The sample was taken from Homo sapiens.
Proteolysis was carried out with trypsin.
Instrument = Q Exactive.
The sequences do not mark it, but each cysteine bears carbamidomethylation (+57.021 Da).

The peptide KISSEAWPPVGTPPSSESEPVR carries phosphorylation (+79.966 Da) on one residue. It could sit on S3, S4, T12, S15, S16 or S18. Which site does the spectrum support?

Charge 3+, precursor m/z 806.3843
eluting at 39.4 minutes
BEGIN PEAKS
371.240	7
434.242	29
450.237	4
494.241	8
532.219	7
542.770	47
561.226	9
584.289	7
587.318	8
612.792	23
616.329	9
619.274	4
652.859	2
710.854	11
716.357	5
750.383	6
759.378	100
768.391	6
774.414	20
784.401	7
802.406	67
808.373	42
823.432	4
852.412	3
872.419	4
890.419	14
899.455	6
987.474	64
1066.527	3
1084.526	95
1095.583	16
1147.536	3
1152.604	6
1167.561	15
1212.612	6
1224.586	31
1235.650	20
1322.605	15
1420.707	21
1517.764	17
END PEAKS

The modification lies on T12, hence KISSEAWPPVGT[+79.9663]PPSSESEPVR. There is a fit between y10++ at 542.770, y9 at 987.474 and y10 at 1084.526 and T12, and none between y10++ at 542.770, y9 at 987.474 and y10 at 1084.526 and S15. Take y10++ at 542.770, y9 at 987.474 and y10 at 1084.526: this evidence fits T12 and not S16. Ion evidence (y10++ at 542.770, y9 at 987.474 and y10 at 1084.526) fits T12, not S18.

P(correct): 99%
Labelled peaks: y3 371.240, b8++ 450.237, y9++ 494.241, internal-PPVGT[+79.9663] 532.219, y10++ 542.770, y11-H3PO4++ 584.289, y5 587.318, y12-H3PO4++ 612.792, b6 616.329, y14-H3PO4++ 710.854, y6 716.357, y15-H3PO4++ 759.378, a7 774.414, b7-H2O 784.401, b7 802.406, y15++ 808.373, y8 890.419, b8 899.455, y9 987.474, y10 1084.526, b10 1095.583, b11 1152.604, y11-H3PO4 1167.561, y12-H3PO4 1224.586, b12-H3PO4 1235.650, y14-H3PO4 1420.707, y15-H3PO4 1517.764